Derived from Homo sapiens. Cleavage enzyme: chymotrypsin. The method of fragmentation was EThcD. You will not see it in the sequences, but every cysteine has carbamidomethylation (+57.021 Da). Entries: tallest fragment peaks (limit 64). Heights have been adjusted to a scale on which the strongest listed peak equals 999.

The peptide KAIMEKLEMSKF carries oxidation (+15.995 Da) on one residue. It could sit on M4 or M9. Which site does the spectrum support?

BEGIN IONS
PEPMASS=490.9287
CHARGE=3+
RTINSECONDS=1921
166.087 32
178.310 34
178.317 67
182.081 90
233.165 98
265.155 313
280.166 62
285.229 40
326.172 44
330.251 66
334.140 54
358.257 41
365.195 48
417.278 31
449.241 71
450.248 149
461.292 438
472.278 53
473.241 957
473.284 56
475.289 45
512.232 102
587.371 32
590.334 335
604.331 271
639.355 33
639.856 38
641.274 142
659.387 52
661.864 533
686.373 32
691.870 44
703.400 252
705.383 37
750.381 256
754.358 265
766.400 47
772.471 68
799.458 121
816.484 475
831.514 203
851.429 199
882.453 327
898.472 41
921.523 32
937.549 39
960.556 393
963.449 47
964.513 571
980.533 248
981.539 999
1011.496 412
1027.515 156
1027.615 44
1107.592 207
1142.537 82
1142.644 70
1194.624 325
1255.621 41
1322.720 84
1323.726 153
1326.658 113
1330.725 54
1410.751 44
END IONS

The modification lies on M9, hence KAIMEKLEM(+15.99)SKF. The site that agrees with c4+ at 461.292, c8+ at 960.556 and z8+ at 1011.496 is M9 and not M4.

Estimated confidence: 99%
Fragment matches: 166.087 -> y1+ +F | 898.472 -> y7+ | 1027.515 -> y8+ +E | 365.195 -> z3+ +SKF | 512.232 -> z4+ +M(+15.99) | 641.274 -> z5+ +E | 754.358 -> z6+ +L | 882.453 -> z7+ +K | 1011.496 -> z8+ +E | 1142.537 -> z9+ +M | 1255.621 -> z10+ +I | 1326.658 -> z11+ +A | 330.251 -> c3+ +KAI | 461.292 -> c4+ +M | 590.334 -> c5+ +E | 831.514 -> c7+ +KL | 960.556 -> c8+ +E | 1107.592 -> c9+ +M(+15.99) | 1194.624 -> c10+ +S | 1322.720 -> c11+ +K | 661.864 -> c11++ | 285.229 -> a3+